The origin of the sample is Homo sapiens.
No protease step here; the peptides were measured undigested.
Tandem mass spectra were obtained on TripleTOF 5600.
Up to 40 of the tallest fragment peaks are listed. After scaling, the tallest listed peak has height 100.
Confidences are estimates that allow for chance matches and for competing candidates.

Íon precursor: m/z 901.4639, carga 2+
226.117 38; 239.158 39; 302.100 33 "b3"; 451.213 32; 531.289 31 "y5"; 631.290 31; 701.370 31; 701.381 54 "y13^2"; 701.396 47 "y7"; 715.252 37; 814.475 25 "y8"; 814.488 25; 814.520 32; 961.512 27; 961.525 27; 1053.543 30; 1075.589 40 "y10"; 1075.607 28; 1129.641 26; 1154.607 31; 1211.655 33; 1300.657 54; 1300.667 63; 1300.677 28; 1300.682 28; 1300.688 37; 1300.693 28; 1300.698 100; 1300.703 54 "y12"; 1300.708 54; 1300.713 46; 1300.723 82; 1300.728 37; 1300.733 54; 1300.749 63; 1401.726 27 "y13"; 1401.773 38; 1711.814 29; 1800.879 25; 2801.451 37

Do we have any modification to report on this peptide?
Nope.

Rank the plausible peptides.
GEDVTPQNFLAVLRGDA (confidence 0.99)

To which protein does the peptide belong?
Legumain (LGMN, Q99538), residues 105 to 121.

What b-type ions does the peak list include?
b3.